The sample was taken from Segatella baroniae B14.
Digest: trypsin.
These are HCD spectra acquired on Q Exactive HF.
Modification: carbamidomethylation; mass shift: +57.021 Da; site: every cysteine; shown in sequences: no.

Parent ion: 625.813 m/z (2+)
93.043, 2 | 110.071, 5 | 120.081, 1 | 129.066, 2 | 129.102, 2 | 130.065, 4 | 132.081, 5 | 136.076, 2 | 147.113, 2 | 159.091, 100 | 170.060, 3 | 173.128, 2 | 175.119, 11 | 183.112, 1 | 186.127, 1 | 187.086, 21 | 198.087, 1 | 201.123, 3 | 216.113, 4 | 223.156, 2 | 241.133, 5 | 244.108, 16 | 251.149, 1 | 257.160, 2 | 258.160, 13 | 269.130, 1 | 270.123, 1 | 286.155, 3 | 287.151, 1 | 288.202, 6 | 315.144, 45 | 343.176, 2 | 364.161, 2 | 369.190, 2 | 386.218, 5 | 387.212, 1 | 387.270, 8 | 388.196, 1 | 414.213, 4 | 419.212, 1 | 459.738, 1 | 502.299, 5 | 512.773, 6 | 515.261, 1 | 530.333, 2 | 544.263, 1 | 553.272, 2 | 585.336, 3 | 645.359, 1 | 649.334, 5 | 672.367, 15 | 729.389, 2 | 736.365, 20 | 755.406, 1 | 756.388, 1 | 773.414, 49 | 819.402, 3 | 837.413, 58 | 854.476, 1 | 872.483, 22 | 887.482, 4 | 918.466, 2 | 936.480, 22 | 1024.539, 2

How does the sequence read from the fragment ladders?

Precursor at m/z 625.813 and 2+, hence neutral mass 1249.611 Da.

y series (read from the C-terminus; start 19.018, water plus a proton):
y1 175.119: +156.101 = R
y2 288.202: +113.083 = L/I
y3 387.270: +99.068 = V
y4 502.299: +115.029 = D
y5 649.334: +147.035 = M(+15.99)
y6 736.365: +87.031 = S
y7 837.413: +101.048 = T
y8 936.480: +99.067 = V
Intact peptide (MH+) less the final y ion: 314.14 = a mass that would fit Q + W

b series, reading in from the N-terminus, initial value a proton (1.007):
b 129.066: +128.059 = a mass that would fit Q, or A + G
b 315.144: +186.078 = W
b 414.213: +99.069 = V
b 515.261: +101.048 = T

These steps get as far as <gap 128.059>WVTSM(+15.99)DVLR, leaving the gaps open. Any L could be I.

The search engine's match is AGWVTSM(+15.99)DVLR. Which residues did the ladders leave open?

The gap of 128.059 is AG, calculated 128.059.
Calculated mass 1249.613 Da; observed 1249.611 Da.

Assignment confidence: very strong
Annotation:
mz,ion
175.12,y1
288.20,y2
387.27,y3
502.30,y4
649.33,y5
736.37,y6
837.41,y7
419.21,y7²⁺
936.48,y8
129.07,b2
315.14,b3
414.21,b4
515.26,b5
585.34,y5-CH4SO
672.37,y6-CH4SO
773.41,y7-CH4SO
819.40,y7-H2O
387.21,y7-CH4SO²⁺
872.48,y8-CH4SO
918.47,y8-H2O
459.74,y8-H2O²⁺
553.27,y9-NH3²⁺
287.15,a3
386.22,a4
173.13,VT-CO internal
183.11,VT-H2O internal
201.12,VT internal
216.11,GW-CO internal
244.11,GW internal
258.16,WV-CO internal
286.16,WV internal
343.18,GWV internal
159.09,W immonium